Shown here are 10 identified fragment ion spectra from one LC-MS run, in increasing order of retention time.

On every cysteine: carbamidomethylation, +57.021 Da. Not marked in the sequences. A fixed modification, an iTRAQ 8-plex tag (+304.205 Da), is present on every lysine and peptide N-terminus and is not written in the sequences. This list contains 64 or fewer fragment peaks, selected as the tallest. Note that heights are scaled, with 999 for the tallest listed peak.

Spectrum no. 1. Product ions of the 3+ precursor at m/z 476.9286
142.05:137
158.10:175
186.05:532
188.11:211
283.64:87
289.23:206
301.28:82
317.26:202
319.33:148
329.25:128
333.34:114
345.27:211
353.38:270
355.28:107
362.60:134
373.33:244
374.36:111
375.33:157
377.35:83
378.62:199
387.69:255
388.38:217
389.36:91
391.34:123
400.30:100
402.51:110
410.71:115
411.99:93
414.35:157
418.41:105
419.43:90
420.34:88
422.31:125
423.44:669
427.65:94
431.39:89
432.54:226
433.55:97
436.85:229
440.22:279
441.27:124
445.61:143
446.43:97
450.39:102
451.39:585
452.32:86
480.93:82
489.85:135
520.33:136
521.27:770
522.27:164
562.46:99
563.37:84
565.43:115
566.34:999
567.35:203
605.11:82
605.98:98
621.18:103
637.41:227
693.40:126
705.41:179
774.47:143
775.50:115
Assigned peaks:
b4++ 353.38
b6-H2O++ 423.44
b6++ 432.54
y1 451.39
y1 M+1 452.32
b7++ 489.85
b2 521.27
b2 M+1 522.27
y2 566.34
y2 M+1 567.35
y3 637.41
b4 705.41
Peptide: TDPSSADK 95%
Intensity explained: 38%

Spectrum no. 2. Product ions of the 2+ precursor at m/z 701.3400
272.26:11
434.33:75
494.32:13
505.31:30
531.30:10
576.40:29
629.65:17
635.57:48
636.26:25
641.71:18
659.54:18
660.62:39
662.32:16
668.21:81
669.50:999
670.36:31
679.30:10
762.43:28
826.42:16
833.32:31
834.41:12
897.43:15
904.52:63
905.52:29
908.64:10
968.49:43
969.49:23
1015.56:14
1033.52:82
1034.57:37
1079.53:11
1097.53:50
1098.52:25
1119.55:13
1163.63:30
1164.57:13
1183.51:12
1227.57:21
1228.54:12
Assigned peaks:
b1 434.33
y4 494.32
b2 505.31
b3 576.40
b5-H2O 762.43
y9 968.49
y9 M+1 969.49
b9 1227.57
b9 M+1 1228.54
Peptide: EAAM(ox)GQGFDR 90%
Intensity explained: 13%

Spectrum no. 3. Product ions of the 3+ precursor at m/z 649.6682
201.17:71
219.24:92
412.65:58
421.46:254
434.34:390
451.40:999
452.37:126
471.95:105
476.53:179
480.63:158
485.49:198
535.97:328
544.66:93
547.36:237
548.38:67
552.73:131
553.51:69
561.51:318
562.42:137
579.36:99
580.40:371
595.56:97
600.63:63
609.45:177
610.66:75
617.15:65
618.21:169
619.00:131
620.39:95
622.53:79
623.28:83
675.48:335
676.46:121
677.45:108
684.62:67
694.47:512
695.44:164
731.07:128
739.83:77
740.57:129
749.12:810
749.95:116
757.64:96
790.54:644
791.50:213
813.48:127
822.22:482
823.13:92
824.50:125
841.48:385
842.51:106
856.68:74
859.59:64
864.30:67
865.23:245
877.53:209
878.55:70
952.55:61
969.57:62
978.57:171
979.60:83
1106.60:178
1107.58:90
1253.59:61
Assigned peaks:
y4++ 421.46
b1 434.34
y1 451.40
y1 M+1 452.37
y5-H2O++ 476.53
y5++ 485.49
y6++ 535.97
b2 547.36
b2 M+1 548.38
y7++ 579.36
y2 580.40
b3 675.48
b9++ 684.62
y3 694.47
y3 M+1 695.44
b10-H2O++ 739.83
b10++ 749.12
y10++ 757.64
b4 790.54
b4 M+1 791.50
y4-NH3 824.50
y4 841.48
y4 M+1 842.51
b5-H2O 859.59
b5 877.53
b5 M+1 878.55
y5-NH3 952.55
y5 969.57
b6 978.57
b6 M+1 979.60
b7 1106.60
b7 M+1 1107.58
b8 1253.59
Peptide: ELQDSTQM(ox)NEK 99%
Intensity explained: 66%

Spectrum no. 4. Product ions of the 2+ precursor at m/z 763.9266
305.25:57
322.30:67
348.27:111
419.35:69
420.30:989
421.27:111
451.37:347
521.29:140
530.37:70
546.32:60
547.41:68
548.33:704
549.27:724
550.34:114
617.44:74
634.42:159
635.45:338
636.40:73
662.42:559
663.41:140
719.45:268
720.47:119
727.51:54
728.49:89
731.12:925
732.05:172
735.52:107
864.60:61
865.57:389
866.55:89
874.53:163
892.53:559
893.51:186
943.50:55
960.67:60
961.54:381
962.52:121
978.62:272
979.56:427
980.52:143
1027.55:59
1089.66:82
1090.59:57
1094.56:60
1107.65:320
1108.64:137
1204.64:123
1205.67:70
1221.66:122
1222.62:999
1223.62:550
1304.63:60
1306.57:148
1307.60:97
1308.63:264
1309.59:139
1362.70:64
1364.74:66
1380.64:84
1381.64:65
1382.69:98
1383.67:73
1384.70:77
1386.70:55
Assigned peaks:
b1 420.30
b1 M+1 421.27
y1 451.37
a2 521.29
y2-H2O 530.37
y2 548.33
b2 549.27
b2 M+1 550.34
y3-H2O 617.44
a3 634.42
y3 635.45
y3 M+1 636.40
b3 662.42
b3 M+1 663.41
a5 864.60
y5 865.57
y5 M+1 866.55
b5-H2O 874.53
b5 892.53
b5 M+1 893.51
y6-H2O 960.67
b6-H2O 961.54
b6-H2O M+1 962.52
y6 978.62
b6 979.56
b6 M+1 980.52
y7-H2O 1089.66
y7 1107.65
y7 M+1 1108.64
Peptide: DELTESPK 99%
Intensity explained: 59%

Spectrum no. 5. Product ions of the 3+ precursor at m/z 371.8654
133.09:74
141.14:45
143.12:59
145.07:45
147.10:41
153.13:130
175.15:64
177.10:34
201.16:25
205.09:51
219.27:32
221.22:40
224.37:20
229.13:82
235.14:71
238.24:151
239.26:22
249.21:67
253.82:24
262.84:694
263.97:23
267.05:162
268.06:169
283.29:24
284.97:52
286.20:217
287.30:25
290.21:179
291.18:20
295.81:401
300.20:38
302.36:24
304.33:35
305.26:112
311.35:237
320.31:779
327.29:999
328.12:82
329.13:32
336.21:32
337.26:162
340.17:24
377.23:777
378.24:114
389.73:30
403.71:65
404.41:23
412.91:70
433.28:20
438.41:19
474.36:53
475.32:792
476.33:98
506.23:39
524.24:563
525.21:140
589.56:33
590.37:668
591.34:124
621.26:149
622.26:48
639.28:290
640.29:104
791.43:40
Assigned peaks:
y1 175.15
b2++ 238.24
y4++ 262.84
y2 290.21
b3++ 295.81
y5-H2O++ 311.35
y5++ 320.31
y3 377.23
y3 M+1 378.24
b2 475.32
b2 M+1 476.33
y4-H2O 506.23
y4 524.24
y4 M+1 525.21
b3 590.37
b3 M+1 591.34
y5-H2O 621.26
y5 639.28
y5 M+1 640.29
Peptide: GLDFSDR 98%
Intensity explained: 65%

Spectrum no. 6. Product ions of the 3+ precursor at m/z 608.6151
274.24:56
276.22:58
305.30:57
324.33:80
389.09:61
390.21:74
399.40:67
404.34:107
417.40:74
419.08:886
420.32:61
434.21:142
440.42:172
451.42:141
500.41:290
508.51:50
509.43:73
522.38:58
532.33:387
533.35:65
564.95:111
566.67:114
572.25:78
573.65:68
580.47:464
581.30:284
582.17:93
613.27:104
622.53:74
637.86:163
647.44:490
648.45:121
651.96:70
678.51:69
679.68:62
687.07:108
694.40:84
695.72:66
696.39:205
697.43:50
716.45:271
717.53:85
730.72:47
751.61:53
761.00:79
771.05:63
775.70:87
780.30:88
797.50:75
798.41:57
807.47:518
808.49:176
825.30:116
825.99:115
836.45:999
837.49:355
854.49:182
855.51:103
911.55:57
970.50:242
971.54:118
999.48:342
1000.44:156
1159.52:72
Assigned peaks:
y2 274.24
b3++ 324.33
y6-H2O++ 390.21
y6++ 399.40
b4++ 404.34
y3 434.21
y8-H2O++ 500.41
y8++ 509.43
b2 532.33
b2 M+1 533.35
b7++ 564.95
y9-H2O++ 580.47
y4 581.30
y4 M+1 582.17
b8-H2O++ 613.27
b8++ 622.53
y10-H2O++ 637.86
b3 647.44
b3 M+1 648.45
b9-H2O++ 687.07
y11-H2O++ 694.40
y5 696.39
y5 M+1 697.43
y6 797.50
b4 807.47
b4 M+1 808.49
b11++ 825.30
y7 854.49
y7 M+1 855.51
b5 970.50
b5 M+1 971.54
y9-H2O 1159.52
Peptide: NIDCYGTDFCVR 99%
Intensity explained: 51%

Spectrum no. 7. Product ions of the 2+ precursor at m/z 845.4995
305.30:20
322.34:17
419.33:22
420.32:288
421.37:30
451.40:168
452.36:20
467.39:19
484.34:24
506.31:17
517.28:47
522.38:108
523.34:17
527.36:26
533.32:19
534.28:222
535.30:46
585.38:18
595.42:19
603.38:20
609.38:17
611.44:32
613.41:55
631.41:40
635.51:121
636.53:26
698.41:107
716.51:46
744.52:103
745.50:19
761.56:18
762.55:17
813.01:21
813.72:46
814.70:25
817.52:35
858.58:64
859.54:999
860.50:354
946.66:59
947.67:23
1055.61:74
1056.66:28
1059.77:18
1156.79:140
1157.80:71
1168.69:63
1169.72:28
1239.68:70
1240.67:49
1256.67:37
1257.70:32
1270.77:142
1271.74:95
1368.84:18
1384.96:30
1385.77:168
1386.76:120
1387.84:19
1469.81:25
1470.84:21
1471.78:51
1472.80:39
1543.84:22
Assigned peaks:
b1 420.32
b1 M+1 421.37
y1 451.40
y1 M+1 452.36
a2 506.31
b2-NH3 517.28
y2 522.38
y2 M+1 523.34
b2 534.28
b2 M+1 535.30
a3 603.38
b3-H2O 613.41
b3 631.41
y3 635.51
y3 M+1 636.53
b4 744.52
b4 M+1 745.50
b5 859.54
b5 M+1 860.50
y6 946.66
y6 M+1 947.67
b7 1055.61
b7 M+1 1056.66
y8 1156.79
y8 M+1 1157.80
b8 1168.69
b8 M+1 1169.72
b9 1239.68
b9 M+1 1240.67
y9 1270.77
y9 M+1 1271.74
Peptide: DNPLDPVLAK 99%
Intensity explained: 75%

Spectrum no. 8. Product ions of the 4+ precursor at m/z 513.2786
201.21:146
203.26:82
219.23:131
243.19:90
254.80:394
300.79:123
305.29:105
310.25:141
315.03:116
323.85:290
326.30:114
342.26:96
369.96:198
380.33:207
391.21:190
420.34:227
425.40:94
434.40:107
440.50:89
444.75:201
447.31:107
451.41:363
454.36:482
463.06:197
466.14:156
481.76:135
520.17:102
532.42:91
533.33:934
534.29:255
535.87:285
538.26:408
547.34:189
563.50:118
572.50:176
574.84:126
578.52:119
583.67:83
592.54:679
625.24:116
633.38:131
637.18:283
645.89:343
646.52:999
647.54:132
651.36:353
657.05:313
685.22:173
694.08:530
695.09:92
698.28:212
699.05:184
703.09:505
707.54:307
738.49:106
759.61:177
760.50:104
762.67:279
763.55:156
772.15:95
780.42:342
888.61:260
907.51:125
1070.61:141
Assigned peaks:
y2++ 254.80
y4++ 369.96
b1 420.34
y1-NH3 or y5++ 434.40
y1 451.41
b5++ 454.36
b2 533.33
b2 M+1 534.29
b6++ 535.87
y7++ 572.50
b7++ 592.54
y8++ 645.89
b3 646.52
b3 M+1 647.54
b8++ 657.05
y9++ 703.09
b9++ 707.54
y4 738.49
y10++ 759.61
b10++ 772.15
b5 907.51
b6 1070.61
Peptide: DLLNM(ox)YIETEGK 99%
Intensity explained: 50%

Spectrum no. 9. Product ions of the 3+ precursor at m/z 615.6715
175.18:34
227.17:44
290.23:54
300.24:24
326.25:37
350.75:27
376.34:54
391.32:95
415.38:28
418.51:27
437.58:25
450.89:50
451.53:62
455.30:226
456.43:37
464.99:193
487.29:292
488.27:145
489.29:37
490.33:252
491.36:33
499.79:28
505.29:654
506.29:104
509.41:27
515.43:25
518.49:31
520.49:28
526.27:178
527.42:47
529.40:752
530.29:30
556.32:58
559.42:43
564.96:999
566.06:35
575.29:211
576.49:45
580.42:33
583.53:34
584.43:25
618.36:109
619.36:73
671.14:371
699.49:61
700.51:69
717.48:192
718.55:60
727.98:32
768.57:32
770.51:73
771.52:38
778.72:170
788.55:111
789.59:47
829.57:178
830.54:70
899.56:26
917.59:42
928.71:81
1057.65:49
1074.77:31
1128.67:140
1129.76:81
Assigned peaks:
y1 175.18
y2 290.23
b1 376.34
y3 391.32
b6++ 464.99
y4-H2O 487.29
b2 490.33
b2 M+1 491.36
y4 505.29
y4 M+1 506.29
b7++ 529.40
b8++ 564.96
y5 618.36
b10++ 671.14
y6-H2O 699.49
b4 700.51
y6 717.48
y6 M+1 718.55
b11++ 727.98
b12++ 778.72
y7 788.55
y7 M+1 789.59
b5 829.57
b5 M+1 830.54
y8-H2O 899.56
y8 917.59
b6 928.71
b7 1057.65
b8 1128.67
b8 M+1 1129.76
Peptide: ANIPEVEAVLNTDR 99%
Intensity explained: 74%

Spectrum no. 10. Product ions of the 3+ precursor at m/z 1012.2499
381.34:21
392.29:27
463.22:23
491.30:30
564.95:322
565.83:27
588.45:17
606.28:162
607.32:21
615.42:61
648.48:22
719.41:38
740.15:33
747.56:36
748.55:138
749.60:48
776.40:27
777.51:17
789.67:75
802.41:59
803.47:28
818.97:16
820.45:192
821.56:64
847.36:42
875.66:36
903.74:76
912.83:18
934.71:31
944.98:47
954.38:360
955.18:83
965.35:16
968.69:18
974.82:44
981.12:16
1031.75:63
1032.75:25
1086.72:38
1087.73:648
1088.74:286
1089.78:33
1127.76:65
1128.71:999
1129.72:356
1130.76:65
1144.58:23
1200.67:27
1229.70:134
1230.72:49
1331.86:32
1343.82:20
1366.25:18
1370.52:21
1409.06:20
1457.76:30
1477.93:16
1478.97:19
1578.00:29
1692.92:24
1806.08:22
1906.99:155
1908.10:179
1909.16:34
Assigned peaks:
y8++ 564.95
y9++ 615.42
b3 648.48
b4 747.56
y4 748.55
y4 M+1 749.60
b11++ 789.67
b5 875.66
b13++ 903.74
y6 934.71
b14++ 954.38
y15++ 974.82
y7 1031.75
y7 M+1 1032.75
b7 1087.73
b7 M+1 1088.74
y8 1128.71
y8 M+1 1129.72
y9 1229.70
y9 M+1 1230.72
b9 1331.86
y11 1457.76
b10 1478.97
b11 1578.00
b12 1692.92
b13 1806.08
b14 1906.99
b14 M+1 1908.10
Peptide: ETLVQLVPFFVDITPPGEPLSK 99%
Intensity explained: 75%

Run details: Derived from Rattus rattus. Experimental condition: material: INS-1E insulinoma cells; strain: INS-1E. Digested with trypsin. Instrument used: LTQ Orbitrap Velos. Fragmentation used: CID. Low-resolution MS/MS; allow 0.5 m/z on fragment masses.